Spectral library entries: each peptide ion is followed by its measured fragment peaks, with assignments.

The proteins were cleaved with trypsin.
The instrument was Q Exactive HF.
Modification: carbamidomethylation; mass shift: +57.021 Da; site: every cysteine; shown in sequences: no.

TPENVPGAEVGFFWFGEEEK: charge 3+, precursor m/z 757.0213
157.133: 10%
159.077: 6%
159.091: 45% = Imm-W
169.133: 7%
171.112: 12% = a2
173.128: 14%
175.119: 26%
177.102: 6%
183.112: 13%
183.148: 18%
185.127: 15%
185.165: 9%
187.070: 13%
197.128: 11%
199.107: 6% = b2
199.180: 25%
201.088: 9%
201.123: 43%
205.097: 5%
207.112: 71%
211.143: 6%
211.859: 13%
212.102: 6%
213.086: 7%
215.138: 11%
217.135: 6%
226.117: 15% = int PGA
227.100: 5%
227.175: 21%
229.118: 29%
235.107: 100%
240.133: 6%
243.133: 12%
258.108: 7% = int GAE
258.143: 13% = y2-H2O
260.197: 5%
267.147: 6%
276.157: 6% = y2
284.196: 11%
286.138: 13% = int EVG
294.180: 53%
298.138: 14%
300.155: 6% = a3
301.185: 12%
306.158: 14%
312.155: 6%
316.149: 57%
334.145: 6%
341.145: 13% = int PEN
343.106: 7%
348.192: 24%
355.160: 21% = int PGAE
387.188: 14% = y3-H2O
401.238: 11%
429.232: 15%
440.213: 14% = int PENV
442.195: 16% = b4
511.250: 5% = int PGAEVG
513.263: 13% = a5
540.255: 11%
541.258: 42% = b5
542.253: 5%
545.296: 5%
554.276: 12%
591.262: 34% = y5
592.256: 6%
667.268: 16%
669.267: 7%
690.287: 7%
695.329: 5% = b7
712.295: 19%
738.324: 53% = y6
745.413: 14%
746.822: 15%
748.366: 6% = b8-H2O
766.371: 12% = b8
800.357: 6%
825.375: 17%
839.305: 6%
874.454: 15%
875.442: 6%
895.415: 36% = b9
924.407: 36% = y7
945.492: 23%
962.439: 7% = y17-H2O^2
963.434: 17%
967.542: 5%
1012.512: 6%
1051.501: 14% = b11
1058.571: 6%
1071.468: 16% = y8
1077.464: 6%
1085.384: 7%
1086.372: 10%
1100.585: 7%
1275.553: 7% = y10
1378.553: 22%
1379.554: 36%
1381.591: 7%
1492.640: 18%
Confidence: 0.99

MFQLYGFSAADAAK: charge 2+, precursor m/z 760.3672
110.072: 21%
120.081: 93% = Imm-F
129.066: 13%
129.102: 58% = y1-H2O
130.086: 22% = y1-NH3
136.076: 100% = Imm-Y
143.118: 15%
147.112: 42% = y1
157.097: 11%
159.092: 28%
169.133: 14%
171.113: 17%
173.092: 12%
175.119: 39%
183.112: 16%
183.149: 34%
185.128: 13%
185.164: 12%
186.087: 13%
186.124: 12%
187.107: 21%
187.144: 38%
197.128: 25%
199.180: 48%
200.139: 16% = y2-H2O
201.087: 18%
201.123: 28% = y2-NH3
205.097: 18%
211.144: 29%
213.086: 12%
214.117: 20%
214.155: 14%
215.139: 28%
216.098: 21%
218.149: 13% = y2
226.082: 21%
227.175: 25%
228.133: 32%
229.117: 18%
234.144: 16%
240.133: 12%
242.150: 25%
243.108: 21%
244.092: 46%
249.159: 11%
251.122: 59% = a2
258.108: 11% = int AAD
262.118: 23%
271.139: 17%
276.133: 32%
279.119: 26% = b2
282.181: 28%
289.186: 22% = y3
297.155: 16%
305.181: 21%
311.169: 12%
312.155: 11%
325.150: 12%
329.181: 11%
339.164: 14%
343.161: 16%
344.147: 13%
357.176: 15%
404.211: 12% = y4
407.174: 48% = b3
409.219: 12%
419.223: 29%
426.198: 14%
447.264: 23%
455.195: 11%
471.221: 17%
475.247: 16% = y5
532.305: 13%
539.282: 12%
546.286: 13% = y6
633.336: 32%
634.349: 15%
678.390: 20%
679.403: 21%
717.380: 12%
748.388: 22%
749.386: 22%
780.388: 11% = y8
807.438: 19%
808.432: 19%
818.441: 12%
819.444: 15%
837.410: 44% = y9
906.476: 17%
929.534: 11%
934.459: 33%
935.466: 55%
937.476: 46%
1000.469: 37% = y10
1048.546: 20%
1113.553: 13% = y11
1163.597: 13%
1164.603: 28%
1291.661: 16%
1292.683: 22%
Confidence: 0.99

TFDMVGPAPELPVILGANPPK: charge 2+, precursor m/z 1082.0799
155.081: 6% = int GP
169.097: 6% = int PA
169.133: 3% = int PV-CO
175.118: 3%
197.128: 6% = int PV
199.108: 5% = int PE-CO
201.123: 4%
203.121: 6%
211.143: 3% = int LP
212.102: 3% = int NP
214.117: 2%
219.079: 5% = int DM-CO
221.128: 16% = a2
226.119: 8% = int GPA
227.102: 22% = int PE
231.114: 4% = b2-H2O
244.165: 10% = y2
247.074: 10% = int DM
249.123: 13% = b2
254.149: 4% = int VGP
263.101: 8% = int FD
263.138: 4%
297.190: 4%
303.169: 2%
309.154: 3% = int NPP
310.212: 8% = int LPV
323.207: 3% = y3-H2O
325.185: 3% = int VGPA
340.187: 23% = int PEL
341.219: 40% = y3
346.140: 9% = b3-H2O
364.150: 100% = b3
376.146: 3%
381.248: 3%
390.163: 3%
393.211: 3%
394.142: 6% = int FDM
395.192: 6% = int PAPE
403.162: 3% = int DMVG
418.198: 5%
419.192: 10%
421.172: 3%
423.296: 7% = int LPVI
429.180: 6%
437.242: 3% = int PELP
438.228: 8%
447.194: 3%
452.215: 4%
455.262: 10% = y4
463.218: 4%
467.194: 6% = a4
475.213: 4%
477.179: 4% = b4-H2O
480.278: 2%
486.201: 2%
495.189: 10% = b4
502.227: 3%
503.304: 2% = y10^2
508.273: 5% = int PAPEL
526.297: 3% = y5
536.308: 8% = int PELPV
547.287: 2%
548.256: 3%
549.240: 2%
551.357: 6% = int PVILGA
565.296: 8%
566.273: 4%
576.245: 4% = b5-H2O
583.320: 17% = y6
594.258: 3% = b5
633.269: 3% = b6-H2O
648.376: 5%
649.390: 10% = int PELPVI
665.398: 11%
672.901: 4% = y13^2
679.374: 3% = y7-NH3
696.403: 16% = y7
762.472: 7%
763.462: 2%
801.368: 3%
809.489: 9% = y8
817.480: 3%
874.499: 5%
890.526: 3%
891.517: 3%
908.548: 2% = y9
987.593: 5%
988.576: 6% = y10-NH3
1004.580: 8%
1005.605: 47% = y10
1115.632: 3%
1118.696: 9% = y11
1172.680: 4%
1229.691: 6%
1327.754: 3% = y13-NH3
1344.789: 31% = y13
1415.822: 4% = y14
1512.875: 12% = y15
1569.898: 21% = y16
1669.918: 3%
Confidence: 0.99